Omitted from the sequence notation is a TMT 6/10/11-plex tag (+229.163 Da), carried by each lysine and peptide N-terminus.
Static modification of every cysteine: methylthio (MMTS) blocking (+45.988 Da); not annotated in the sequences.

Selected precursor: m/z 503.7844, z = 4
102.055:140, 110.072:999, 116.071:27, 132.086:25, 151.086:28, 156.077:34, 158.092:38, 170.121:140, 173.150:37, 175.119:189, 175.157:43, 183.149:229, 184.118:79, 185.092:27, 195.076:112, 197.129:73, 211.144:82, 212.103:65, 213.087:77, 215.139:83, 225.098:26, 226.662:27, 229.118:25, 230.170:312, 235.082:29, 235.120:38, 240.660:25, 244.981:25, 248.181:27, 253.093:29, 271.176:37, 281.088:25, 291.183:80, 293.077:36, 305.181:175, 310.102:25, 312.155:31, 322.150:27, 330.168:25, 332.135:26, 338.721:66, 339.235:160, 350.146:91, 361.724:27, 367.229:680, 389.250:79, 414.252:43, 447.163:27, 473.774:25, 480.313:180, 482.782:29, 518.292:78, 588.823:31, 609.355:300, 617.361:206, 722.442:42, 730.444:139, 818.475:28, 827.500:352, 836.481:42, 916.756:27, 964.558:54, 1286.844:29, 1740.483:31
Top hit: HLEINPDHPIVETLR - 99%
Modifications: only the fixed ones
Chemical formula: C87[13C]4H147N24[15N]O26
Precursor error: +1.6 ppm
Explained intensity: 85%
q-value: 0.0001
Species: Oryctolagus cuniculus
Precursor neutral mass: 2011.108 Da
Stretches of unproven order: P6-D7, T13-L14
Ions assigned: 175.119 [y1] | 389.250 [y3] | 518.292 [y4] | 617.361 [y5] | 730.444 [y6] | 827.500 [y7] | 414.252 [y7++] | 964.558 [y8] | 482.782 [y8++] | 588.823 [y10++] | 367.229 [b1] | 184.118 [b1++] | 480.313 [b2] | 240.660 [b2++] | 609.355 [b3] | 305.181 [b3++] | 722.442 [b4] | 361.724 [b4++] | 836.481 [b5] | 158.092 [y1-NH3] | 271.176 [y2-NH3] | 473.774 [y8-H2O++] | 818.475 [b5-H2O] | 339.235 [a1] | 183.149 [int(PI-CO)] | 185.092 [int(PD-CO)] | 197.129 [int(TL-H2O)] | 211.144 [int(PI)] | 212.103 [int(NP)] | 213.087 [int(PD)] | 215.139 [int(TL)] | 225.098 [int(DH-CO)] | 229.118 [int(VE)] | 235.120 [int(HP)] | 253.093 [int(DH)] | 312.155 [int(VET-H2O)] | 330.168 [int(VET)] | 350.146 [int(PDH)] | 102.055 [immonium E] | 110.072 [immonium H] | 230.170 [whole tag]

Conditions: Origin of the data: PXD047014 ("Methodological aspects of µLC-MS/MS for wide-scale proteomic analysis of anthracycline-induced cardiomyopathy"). organism=Oryctolagus cuniculus. LV myocardium lysed in SDC/urea, TCEP/MMTS, acetone precipitation, Lys-C/trypsin digestion, TMT 10-plex labelling and pooling, high-pH reversed-phase fractionation, microflow (HALO C18, 1 mm) or nanoflow LC on Q Exactive Plus, positive mode MS2. Recorded for this sample: strain: New Zealand White; material: left ventricular myocardium; tmt channels: daunorubicin-treated and saline control, 3 animals each. Digestion of the proteins employed trypsin. Tandem mass spectra were obtained by HCD.